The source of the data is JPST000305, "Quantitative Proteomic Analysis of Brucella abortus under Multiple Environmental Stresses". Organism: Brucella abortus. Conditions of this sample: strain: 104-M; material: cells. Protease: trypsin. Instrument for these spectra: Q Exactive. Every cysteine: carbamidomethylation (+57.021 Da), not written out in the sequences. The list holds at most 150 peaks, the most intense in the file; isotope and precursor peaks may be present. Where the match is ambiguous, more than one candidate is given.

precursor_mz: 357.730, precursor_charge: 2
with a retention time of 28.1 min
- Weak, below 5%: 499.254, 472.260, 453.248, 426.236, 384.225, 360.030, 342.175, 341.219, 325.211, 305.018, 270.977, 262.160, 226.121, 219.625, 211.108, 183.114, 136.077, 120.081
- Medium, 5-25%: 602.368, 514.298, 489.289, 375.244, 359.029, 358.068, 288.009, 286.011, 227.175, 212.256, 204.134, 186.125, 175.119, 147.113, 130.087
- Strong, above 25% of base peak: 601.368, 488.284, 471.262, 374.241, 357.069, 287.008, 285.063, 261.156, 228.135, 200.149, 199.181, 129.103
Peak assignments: 147.11 (y1), 204.13 (y2), 261.16 (y3), 374.24 (y4), 488.28 (y5), 601.37 (y6), 227.18 (b2), 341.22 (b3), 129.10 (y1-H2O), 130.09 (y1-NH3), 186.13 (y2-H2O), 471.26 (y5-NH3), 199.18 (a2), 228.14 (internal IN), 342.18 (internal NIGG), 262.16 (y3 13C), 375.24 (y4 13C), 489.29 (y5 13C), 602.37 (y6 13C)
Best match: IINIGGK (99%)
Modified residues: none; Chemical formula: C32H59N9O9; Monoisotopic mass: 713.4436 Da; Cleavages seen: 6 of 6; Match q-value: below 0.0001; Protein: Penicillin-binding protein 1A (BruAb1_0926, Q57DJ4); Taxon: Brucella abortus; Neutral mass: 713.445 Da